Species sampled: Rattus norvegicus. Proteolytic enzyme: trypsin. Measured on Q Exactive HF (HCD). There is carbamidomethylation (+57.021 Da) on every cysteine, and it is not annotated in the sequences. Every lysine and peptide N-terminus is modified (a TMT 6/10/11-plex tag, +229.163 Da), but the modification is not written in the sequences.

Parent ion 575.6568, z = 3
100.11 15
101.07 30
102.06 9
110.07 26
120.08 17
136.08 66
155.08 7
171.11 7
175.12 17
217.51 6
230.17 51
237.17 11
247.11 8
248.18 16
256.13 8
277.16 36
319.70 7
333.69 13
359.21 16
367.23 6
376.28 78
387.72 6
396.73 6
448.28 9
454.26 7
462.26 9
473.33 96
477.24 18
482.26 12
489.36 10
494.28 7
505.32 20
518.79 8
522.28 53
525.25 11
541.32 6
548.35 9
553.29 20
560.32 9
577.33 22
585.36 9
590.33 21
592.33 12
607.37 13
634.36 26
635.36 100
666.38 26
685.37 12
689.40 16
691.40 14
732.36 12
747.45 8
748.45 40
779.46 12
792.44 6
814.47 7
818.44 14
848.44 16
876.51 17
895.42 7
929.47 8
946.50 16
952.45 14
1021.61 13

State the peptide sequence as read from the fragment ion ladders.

With m/z 575.6568 and charge 3+, the precursor has a neutral mass of 1723.949 Da.

Take water plus a proton (19.018) as the start and read the y series from the C-terminus:
y1 175.12: +156.10 = R
y(n) 477.24: +302.12 = a gap, left open
y(n) 590.33: +113.09 = L/I
y(n) 689.40: +99.07 = V
y(n) 818.44: +129.04 = E
y(n) 946.50: +128.06 = Q
End of the y ladder to MH+: 778.46 = a gap, left open

The b series is read from the N-terminus and starts from a proton (1.007):
b1 367.23: +366.22 = H with the terminal +229.16
b2 482.26: +115.03 = a gap consistent with D
b3 553.29: +71.03 = A
b4 666.38: +113.09 = L/I
b5 779.46: +113.08 = L/I

These singly charged ions give only part of the sequence: H<115.03>ALLQEVL<302.12>R. I and L are not distinguished.

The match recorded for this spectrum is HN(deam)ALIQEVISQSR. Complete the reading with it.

The gap of 115.03 is N(deam), calculated 115.027.
The gap of 302.12 is SQS, calculated 302.123.
Peptide mass: 1723.942 Da (calculated).

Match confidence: very high, 99%
Fragment ions: 101.07 immonium Q, 102.06 immonium E, 110.07 immonium H, 175.12 y1, 230.17 cleaved tag, 333.69 b4++, 367.23 b1, 454.26 b6++, 477.24 y4, 482.26 b2, 518.79 b7++, 553.29 b3, 590.33 y5, 666.38 b4, 689.40 y6, 779.46 b5, 818.44 y7, 929.47 y8-NH3, 946.50 y8